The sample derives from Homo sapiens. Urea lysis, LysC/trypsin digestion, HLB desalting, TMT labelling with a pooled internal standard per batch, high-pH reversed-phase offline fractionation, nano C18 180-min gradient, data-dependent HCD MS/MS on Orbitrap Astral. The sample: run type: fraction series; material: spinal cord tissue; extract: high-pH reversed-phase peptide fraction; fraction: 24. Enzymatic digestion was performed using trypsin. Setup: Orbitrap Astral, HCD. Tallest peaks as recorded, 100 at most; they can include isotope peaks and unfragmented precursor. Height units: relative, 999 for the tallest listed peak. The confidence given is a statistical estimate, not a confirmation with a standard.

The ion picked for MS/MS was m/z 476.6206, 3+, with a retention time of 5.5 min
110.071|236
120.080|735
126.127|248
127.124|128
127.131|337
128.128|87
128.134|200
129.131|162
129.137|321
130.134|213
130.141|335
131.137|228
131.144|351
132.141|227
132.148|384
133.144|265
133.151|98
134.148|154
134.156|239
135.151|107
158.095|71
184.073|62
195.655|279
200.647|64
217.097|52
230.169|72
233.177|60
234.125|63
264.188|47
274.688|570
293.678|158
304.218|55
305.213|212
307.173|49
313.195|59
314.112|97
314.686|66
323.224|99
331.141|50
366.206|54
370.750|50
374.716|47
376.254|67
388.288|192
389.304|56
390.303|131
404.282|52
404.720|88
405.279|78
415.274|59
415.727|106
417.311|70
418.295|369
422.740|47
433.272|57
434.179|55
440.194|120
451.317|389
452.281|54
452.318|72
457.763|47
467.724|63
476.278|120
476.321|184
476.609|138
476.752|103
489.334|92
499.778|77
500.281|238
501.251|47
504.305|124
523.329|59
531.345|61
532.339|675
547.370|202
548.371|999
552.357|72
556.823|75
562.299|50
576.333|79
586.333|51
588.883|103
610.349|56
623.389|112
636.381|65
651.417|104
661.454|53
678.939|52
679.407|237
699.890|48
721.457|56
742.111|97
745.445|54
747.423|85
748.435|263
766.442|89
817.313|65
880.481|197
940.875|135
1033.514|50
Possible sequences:
#1 (+304.21)-INFSNPK(+304.21) [98%]
Calculated mass: 1426.8429 Da | Error: -2.1 ppm | Explained intensity: 62% | Bond coverage: 6 of 6 | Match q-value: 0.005 | Protein's organism: Homo sapiens
Fragment assignments:
y1: 451.317
y2: 548.371
y2++: 274.688
b1: 418.295
b2: 532.339
b3: 679.407
b4: 766.442
b5: 880.481
y2-NH3: 531.345
b4-H2O: 748.435
a1: 390.303
a3: 651.417
imm. F: 120.080
tag ion: 305.213
reporter: 126.127
reporter: 127.124
reporter: 127.131
reporter: 128.128
reporter: 128.134
reporter: 129.131
reporter: 129.137
reporter: 130.134
reporter: 130.141
reporter: 131.137
reporter: 131.144
reporter: 132.141
reporter: 132.148
reporter: 133.144
reporter: 133.151
reporter: 134.148
reporter: 134.156
reporter: 135.151
y1 13C: 452.318